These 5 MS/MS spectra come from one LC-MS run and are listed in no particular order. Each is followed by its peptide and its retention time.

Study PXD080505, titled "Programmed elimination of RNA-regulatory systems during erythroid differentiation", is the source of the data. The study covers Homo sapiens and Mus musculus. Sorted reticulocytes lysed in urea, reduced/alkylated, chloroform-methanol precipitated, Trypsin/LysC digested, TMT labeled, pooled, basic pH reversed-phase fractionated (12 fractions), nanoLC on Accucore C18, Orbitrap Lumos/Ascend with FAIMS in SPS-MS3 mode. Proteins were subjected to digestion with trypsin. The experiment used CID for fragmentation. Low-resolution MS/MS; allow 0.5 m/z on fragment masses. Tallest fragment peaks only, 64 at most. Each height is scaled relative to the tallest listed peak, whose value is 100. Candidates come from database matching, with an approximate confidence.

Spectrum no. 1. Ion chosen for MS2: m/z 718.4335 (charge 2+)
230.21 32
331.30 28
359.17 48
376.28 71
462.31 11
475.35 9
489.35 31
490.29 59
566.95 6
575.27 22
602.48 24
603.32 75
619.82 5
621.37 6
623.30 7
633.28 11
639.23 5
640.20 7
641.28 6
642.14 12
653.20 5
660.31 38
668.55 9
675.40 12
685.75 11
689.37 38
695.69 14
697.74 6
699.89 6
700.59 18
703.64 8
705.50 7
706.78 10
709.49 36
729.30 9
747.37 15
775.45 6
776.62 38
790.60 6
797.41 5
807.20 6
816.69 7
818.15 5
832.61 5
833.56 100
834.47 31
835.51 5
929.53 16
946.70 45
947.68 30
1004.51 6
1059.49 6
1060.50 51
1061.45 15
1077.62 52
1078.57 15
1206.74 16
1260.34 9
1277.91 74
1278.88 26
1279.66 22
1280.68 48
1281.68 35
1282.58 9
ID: (tmt)-EMLGSSLIK(tmt)
Est. probability: 0.99
Matched peaks: [(331.30, "a1+"), (359.17, "b1+"), (376.28, "y1+"), (462.31, "a2+"), (489.35, "y2+"), (490.29, "b2+"), (575.27, "a3+"), (602.48, "y3+"), (603.32, "b3+"), (660.31, "b4+"), (689.37, "y4+"), (709.49, "precursor-H2O++"), (729.30, "b5-H2O+"), (747.37, "b5+"), (776.62, "y5+"), (833.56, "y6+"), (929.53, "b7-H2O+"), (946.70, "y7+"), (947.68, "y7+ M+1"), (1060.50, "b8+"), (1061.45, "b8+ M+1"), (1077.62, "y8+"), (1078.57, "y8+ M+1")]
Elution time: 57.5 minutes

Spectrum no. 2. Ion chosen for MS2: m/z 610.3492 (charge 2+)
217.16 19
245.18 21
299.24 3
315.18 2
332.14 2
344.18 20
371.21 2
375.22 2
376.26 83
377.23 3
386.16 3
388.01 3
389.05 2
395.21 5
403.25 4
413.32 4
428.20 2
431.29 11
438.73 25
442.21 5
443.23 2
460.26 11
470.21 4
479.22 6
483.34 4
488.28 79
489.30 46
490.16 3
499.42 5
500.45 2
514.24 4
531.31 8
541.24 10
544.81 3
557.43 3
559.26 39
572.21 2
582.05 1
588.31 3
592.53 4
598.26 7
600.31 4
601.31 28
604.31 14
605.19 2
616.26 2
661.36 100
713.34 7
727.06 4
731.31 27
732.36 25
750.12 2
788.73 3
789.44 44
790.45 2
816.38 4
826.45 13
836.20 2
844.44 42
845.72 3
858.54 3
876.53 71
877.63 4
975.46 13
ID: MLVSGAGDIK(tmt)
Est. probability: 0.99
Matched peaks: [(217.16, "a2+"), (245.18, "b2+"), (344.18, "b3+"), (376.26, "y1+"), (377.23, "y1+ M+1"), (395.21, "y6++"), (403.25, "a4+"), (413.32, "b4-H2O+"), (431.29, "b4+"), (438.73, "y7++"), (460.26, "a5+"), (470.21, "b5-H2O+"), (488.28, "b5+ or y8++"), (531.31, "a6+"), (541.24, "b6-H2O+"), (544.81, "y9++"), (559.26, "b6+"), (588.31, "a7+"), (598.26, "b7-H2O+"), (601.31, "precursor-H2O++"), (604.31, "y3+"), (605.19, "y3+ M+1"), (616.26, "b7+"), (661.36, "y4+"), (713.34, "b8-H2O+"), (731.31, "b8+"), (789.44, "y6+"), (790.45, "y6+ M+1"), (816.38, "a9+"), (826.45, "b9-H2O+"), (844.44, "b9+"), (858.54, "y7-H2O+"), (876.53, "y7+"), (877.63, "y7+ M+1"), (975.46, "y8+")]
Elution time: 25.6 minutes

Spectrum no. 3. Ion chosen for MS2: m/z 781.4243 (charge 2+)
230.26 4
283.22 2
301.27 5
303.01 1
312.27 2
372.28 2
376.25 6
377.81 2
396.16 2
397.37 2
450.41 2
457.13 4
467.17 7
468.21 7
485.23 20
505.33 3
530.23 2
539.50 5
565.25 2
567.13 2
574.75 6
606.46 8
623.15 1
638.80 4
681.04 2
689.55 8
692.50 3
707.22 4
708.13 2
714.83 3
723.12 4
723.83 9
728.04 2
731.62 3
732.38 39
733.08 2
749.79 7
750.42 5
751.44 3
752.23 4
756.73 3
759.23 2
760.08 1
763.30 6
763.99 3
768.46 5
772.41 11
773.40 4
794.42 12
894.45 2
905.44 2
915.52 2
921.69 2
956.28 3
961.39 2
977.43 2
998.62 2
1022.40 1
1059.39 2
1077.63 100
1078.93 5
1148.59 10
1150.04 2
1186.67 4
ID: LATQAPWSTTEK(tmt)
Est. probability: 0.99
Matched peaks: [(376.25, "y1+"), (396.16, "b4-H2O+"), (467.17, "b5-H2O+"), (468.21, "b5-NH3+"), (485.23, "b5+"), (505.33, "y2+"), (539.50, "y7++"), (574.75, "y8++"), (606.46, "y3+"), (638.80, "y9++"), (750.42, "b7-H2O+"), (768.46, "b7+"), (772.41, "precursor-H2O++"), (794.42, "y5+"), (1077.63, "y7+"), (1148.59, "y8+"), (1186.67, "b11+")]
Elution time: 26.6 minutes

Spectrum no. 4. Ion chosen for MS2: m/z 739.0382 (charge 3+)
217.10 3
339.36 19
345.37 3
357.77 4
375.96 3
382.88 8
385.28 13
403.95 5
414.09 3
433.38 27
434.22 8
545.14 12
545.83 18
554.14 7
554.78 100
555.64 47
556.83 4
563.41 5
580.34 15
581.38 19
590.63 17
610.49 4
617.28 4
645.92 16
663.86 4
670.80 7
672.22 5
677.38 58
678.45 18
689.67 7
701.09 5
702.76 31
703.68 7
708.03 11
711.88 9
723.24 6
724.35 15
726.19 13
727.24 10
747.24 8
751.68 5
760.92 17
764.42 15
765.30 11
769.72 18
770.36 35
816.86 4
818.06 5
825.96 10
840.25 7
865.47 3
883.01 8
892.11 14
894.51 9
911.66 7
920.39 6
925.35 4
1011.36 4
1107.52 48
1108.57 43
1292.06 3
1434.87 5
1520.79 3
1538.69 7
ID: VASVAHSAPSEAPSC(cam)SPFGK(tmt)
Est. probability: 0.99
Matched peaks: [(217.10, "y2++"), (339.36, "y4++"), (382.88, "y5++"), (433.38, "y2+"), (434.22, "y2+ M+1"), (563.41, "y3-NH3+"), (580.34, "y3+"), (590.63, "y9++ or y15-H2O+++"), (645.92, "y10-H2O++"), (677.38, "y4+"), (678.45, "y4+ M+1"), (723.24, "b8+"), (726.19, "b15++"), (760.92, "b16-H2O++"), (764.42, "y5+"), (769.72, "b16++"), (816.86, "y14-H2O++"), (825.96, "y14++"), (883.01, "b18-H2O++"), (892.11, "b18++"), (894.51, "y15++"), (920.39, "b19++"), (1011.36, "y7+"), (1107.52, "b12+"), (1108.57, "y8+"), (1538.69, "b16+")]
Elution time: 23.9 minutes

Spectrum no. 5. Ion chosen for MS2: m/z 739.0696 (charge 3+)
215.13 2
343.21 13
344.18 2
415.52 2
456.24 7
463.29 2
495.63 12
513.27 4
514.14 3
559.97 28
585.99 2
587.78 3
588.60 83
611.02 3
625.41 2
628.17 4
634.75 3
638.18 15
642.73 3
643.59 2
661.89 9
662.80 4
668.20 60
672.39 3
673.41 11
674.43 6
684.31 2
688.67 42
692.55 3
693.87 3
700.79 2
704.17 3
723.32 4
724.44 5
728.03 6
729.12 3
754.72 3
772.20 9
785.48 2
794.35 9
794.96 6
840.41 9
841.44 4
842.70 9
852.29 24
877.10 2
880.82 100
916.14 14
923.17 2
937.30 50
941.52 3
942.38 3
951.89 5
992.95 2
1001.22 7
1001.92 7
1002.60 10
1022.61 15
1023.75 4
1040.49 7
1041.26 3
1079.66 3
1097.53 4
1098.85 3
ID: DVQIGDIVTVGEC(cam)RPLSK(tmt)
Est. probability: 0.99
Matched peaks: [(215.13, "b2+"), (343.21, "b3+"), (456.24, "b4+"), (463.29, "y2+"), (495.63, "y6++"), (513.27, "b5+"), (559.97, "y7++"), (588.60, "y8++"), (628.17, "b6+"), (638.18, "y9++"), (668.20, "y16+++"), (673.41, "y4+"), (674.43, "y4+ M+1"), (688.67, "y10++"), (693.87, "b13++"), (723.32, "b7-H2O+"), (772.20, "b14++"), (794.35, "y12++"), (840.41, "b8+"), (841.44, "b8+ M+1"), (852.29, "y13++"), (877.10, "b16++"), (880.82, "y14++"), (937.30, "y15++"), (941.52, "b9+"), (1001.22, "y16++"), (1022.61, "b10-H2O+"), (1023.75, "b10-H2O+ M+1"), (1040.49, "b10+"), (1097.53, "b11+")]
Elution time: 62.4 minutes